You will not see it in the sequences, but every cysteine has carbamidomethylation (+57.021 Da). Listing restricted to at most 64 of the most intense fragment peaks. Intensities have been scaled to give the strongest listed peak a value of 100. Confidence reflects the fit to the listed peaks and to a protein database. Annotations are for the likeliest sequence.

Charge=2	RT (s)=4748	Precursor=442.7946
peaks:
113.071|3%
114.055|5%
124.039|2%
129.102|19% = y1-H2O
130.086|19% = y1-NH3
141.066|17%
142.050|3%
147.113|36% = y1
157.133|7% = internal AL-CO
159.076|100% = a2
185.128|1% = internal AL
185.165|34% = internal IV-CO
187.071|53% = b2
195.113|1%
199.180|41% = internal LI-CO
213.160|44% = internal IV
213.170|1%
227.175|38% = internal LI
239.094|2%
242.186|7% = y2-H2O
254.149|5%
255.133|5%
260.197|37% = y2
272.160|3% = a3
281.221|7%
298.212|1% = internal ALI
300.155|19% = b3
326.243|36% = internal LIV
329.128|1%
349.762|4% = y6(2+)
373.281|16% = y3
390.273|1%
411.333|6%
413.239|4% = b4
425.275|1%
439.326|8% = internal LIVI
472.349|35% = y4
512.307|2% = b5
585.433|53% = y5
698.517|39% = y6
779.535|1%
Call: DALIVIIK
ID confidence: secure
PTMs: none; Molecular formula: C42H77N9O11; Precursor mass error: +0.4 ppm; Intensity explained: 91%; Backbone bonds with an ion: 6 of 7; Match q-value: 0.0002

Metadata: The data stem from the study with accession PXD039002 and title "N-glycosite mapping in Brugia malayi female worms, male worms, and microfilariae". The origin of the sample is Brugia malayi. The proteins had been digested by trypsin. Instrument = Q Exactive; fragmentation = HCD.